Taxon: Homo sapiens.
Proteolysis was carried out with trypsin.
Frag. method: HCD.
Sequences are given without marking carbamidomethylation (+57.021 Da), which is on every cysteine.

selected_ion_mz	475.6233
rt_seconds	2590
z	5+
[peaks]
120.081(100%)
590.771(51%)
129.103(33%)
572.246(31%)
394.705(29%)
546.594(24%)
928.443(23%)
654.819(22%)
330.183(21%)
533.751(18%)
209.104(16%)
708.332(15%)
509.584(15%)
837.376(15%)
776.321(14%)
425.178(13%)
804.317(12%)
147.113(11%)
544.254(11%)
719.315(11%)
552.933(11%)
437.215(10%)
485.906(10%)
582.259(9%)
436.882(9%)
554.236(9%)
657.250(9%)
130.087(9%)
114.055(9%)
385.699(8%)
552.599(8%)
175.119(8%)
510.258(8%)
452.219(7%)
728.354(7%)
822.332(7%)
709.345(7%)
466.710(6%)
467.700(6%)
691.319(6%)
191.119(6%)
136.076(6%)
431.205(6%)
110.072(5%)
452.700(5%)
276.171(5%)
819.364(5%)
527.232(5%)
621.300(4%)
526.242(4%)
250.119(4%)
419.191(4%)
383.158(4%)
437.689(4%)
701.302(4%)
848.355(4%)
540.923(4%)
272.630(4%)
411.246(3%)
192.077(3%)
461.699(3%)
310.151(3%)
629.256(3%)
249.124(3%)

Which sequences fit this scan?
AHTDFFEAFKNYDESGSPRR
Est. probability: 99%

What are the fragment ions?
y1+ +R at 175.119, y6++ at 330.183, y7++ +E at 394.705, y8++ +D at 452.219, y9++ +Y at 533.751, y10++ +N at 590.771, y11++ +K at 654.819, y11+++ at 436.882, y12++ +F at 728.354, y12+++ at 485.906, y13+++ +A at 509.584, y14+++ +E at 552.599, b2+ +AH at 209.104, b3+ +T at 310.151, b4+ +D at 425.178, b5+ +F at 572.246, b6+ +F at 719.315, b7+ +E at 848.355, y3-NH3+ at 411.246, y7-H2O++ at 385.699, y10-NH3++ at 582.259, b5-H2O+ at 554.236, b6-H2O+ at 701.302, a5+ at 544.254, a6+ at 691.319, FK internal at 276.171, imm(H) at 110.072, imm(F) at 120.081, imm(Y) at 136.076, y11+++ 13C at 437.215, y14+++ 13C at 552.933

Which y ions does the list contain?
y1, y6, y7, y8, y9, y10, y11, y12, y13 and y14.

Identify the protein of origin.
COP9 signalosome complex subunit 2 (COPS2, P61201), residues 254 to 273.

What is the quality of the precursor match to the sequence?
Calculated m/z 475.6228 implies an error of +1.1 ppm.